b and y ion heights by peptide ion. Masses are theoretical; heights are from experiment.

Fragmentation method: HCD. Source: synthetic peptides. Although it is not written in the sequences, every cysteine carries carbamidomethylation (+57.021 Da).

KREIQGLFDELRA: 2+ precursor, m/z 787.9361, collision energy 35
246.156	10	y_2
285.203	20	b_2
356.709	1	b_6^2
359.240	100	y_3
413.251	6	b_7^2
414.246	13	b_3
486.785	2	b_8^2
488.283	92	y_4
527.330	8	b_4
544.298	18	b_9^2
603.310	8	y_5
608.820	11	b_10^2
655.389	12	b_5
665.362	3	b_11^2
712.410	6	b_6
723.889	14	y_12^2
743.412	24	b_12^2
750.378	9	y_6
825.494	12	b_7
863.462	5	y_7
920.484	24	y_8
972.562	8	b_8
1048.542	19	y_9
1087.589	68	b_9
1161.626	16	y_10
1216.632	29	b_10
1290.669	19	y_11
1329.716	2	b_11

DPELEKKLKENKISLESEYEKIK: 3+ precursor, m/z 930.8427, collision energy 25
147.113	24	y_1
213.087	14	b_2
260.197	33	y_2
342.130	36	b_3
388.292	22	y_3
455.214	14	b_4
584.256	19	b_5
662.859	13	b_11^2
680.398	10	y_5
726.906	69	b_12^2
733.909	16	y_12^2
783.448	100	b_13^2
790.930	17	y_13^2
826.965	26	b_14^2
840.446	12	b_7
855.451	18	y_14^2
883.507	42	b_15^2
896.472	36	y_7
919.499	25	y_15^2
948.028	49	b_16^2
976.041	18	y_16^2
1025.515	32	y_8
1040.088	27	y_17^2
1056.065	10	b_18^2
1104.136	17	y_18^2
1137.597	10	b_19^2
1138.599	21	y_9
1168.657	21	y_19^2
1202.118	25	b_20^2
1225.631	60	y_10
1266.166	14	b_21^2
1338.715	17	y_11

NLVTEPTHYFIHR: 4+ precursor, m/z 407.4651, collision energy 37
156.593	4	y_2^2
175.119	61	y_1
213.135	1	y_3^2
228.134	15	b_2
286.669	2	y_4^2
291.489	3	y_6^3
312.178	42	y_2
327.203	4	b_3
357.523	3	y_8^3
368.200	2	y_5^2
425.262	34	y_3
436.730	50	y_6^2
487.254	15	y_7^2
535.780	22	y_8^2
572.330	74	y_4
735.394	100	y_5
872.453	28	y_6
973.500	15	y_7
1070.553	13	y_8

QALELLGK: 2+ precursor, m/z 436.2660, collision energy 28
147.113	19	y_1
200.103	12	b_2
204.134	100	y_2
280.176	1	y_5^2
313.187	4	b_3
317.218	54	y_3
336.718	20	y_6^2
372.237	1	y_7^2
430.302	81	y_4
442.230	1	b_4
555.314	1	b_5
559.345	70	y_5
672.429	55	y_6
725.419	5	b_7
743.466	15	y_7

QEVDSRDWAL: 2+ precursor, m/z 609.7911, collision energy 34
132.102	46	y_1
203.139	29	y_2
258.108	32	b_2
357.177	6	b_3
544.244	12	b_9^2
747.378	100	y_6
830.364	22	b_7
862.405	86	y_7
961.474	95	y_8
1090.516	23	y_9

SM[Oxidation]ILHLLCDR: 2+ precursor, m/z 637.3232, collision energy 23
175.119	31	y_1
235.075	41	b_2
348.159	55	b_3
407.205	14	y_6^2
450.177	23	y_3
461.243	26	b_4
463.747	17	y_7^2
520.289	38	y_8^2
563.261	46	y_4
593.807	8	y_9^2
598.302	31	b_5
676.345	57	y_5
711.386	28	b_6
813.404	100	y_6
824.470	14	b_7
926.488	46	y_7
1039.572	25	y_8
1099.527	27	b_9

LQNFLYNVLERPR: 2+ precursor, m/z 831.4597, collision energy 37
175.119	36	y_1
242.150	100	b_2
272.172	63	y_2
356.193	69	b_3
428.273	26	y_3
503.261	22	b_4
523.791	11	y_8^2
557.315	9	y_4
580.333	13	y_9^2
653.867	16	y_10^2
670.399	19	y_5
710.888	33	y_11^2
769.468	12	y_6
774.918	39	y_12^2
883.511	30	y_7
1046.574	44	y_8
1159.658	31	y_9
1306.727	10	y_10
1420.770	15	y_11

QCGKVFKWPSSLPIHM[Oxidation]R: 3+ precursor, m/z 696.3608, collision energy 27
175.119	9	y_1
289.096	7	b_2
335.179	12	y_5^2
459.213	3	y_3
517.766	5	b_8^2
527.279	46	y_9^2
573.281	3	b_5
620.319	15	y_10^2
669.350	100	y_5
684.366	10	y_11^2
709.866	7	b_12^2
720.350	4	b_6
757.900	6	y_12^2
782.434	3	y_6
848.445	4	b_7
869.466	8	y_7
899.993	9	y_15^2
956.498	12	y_8
1034.524	6	b_8
1053.551	33	y_9

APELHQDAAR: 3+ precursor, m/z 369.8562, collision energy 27
169.097	12	b_2
175.119	29	y_1
246.156	15	y_2
317.193	38	y_3
349.172	87	y_6^2
405.714	66	y_7^2
432.220	49	y_4
470.236	68	y_8^2
518.762	100	y_9^2
560.279	72	y_5
697.338	41	y_6
810.422	19	y_7

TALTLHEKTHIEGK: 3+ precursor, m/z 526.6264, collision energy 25
147.113	1	y_1
173.092	30	b_2
204.134	6	y_2
286.176	4	b_3
292.164	1	y_5^2
333.177	2	y_3
342.687	1	y_6^2
387.224	2	b_4
406.735	1	y_7^2
446.261	2	y_4
447.756	1	b_8^2
471.256	2	y_8^2
498.280	1	b_9^2
500.308	1	b_5
539.786	13	y_9^2
566.809	2	b_10^2
583.320	2	y_5
596.328	11	y_10^2
623.351	1	b_11^2
637.367	1	b_6
646.852	37	y_11^2
684.367	2	y_6
687.872	8	b_12^2
703.394	100	y_12^2
716.383	1	b_13^2
738.912	17	y_13^2
766.409	1	b_7
812.462	1	y_7
894.504	1	b_8
941.505	1	y_8
1078.564	1	y_9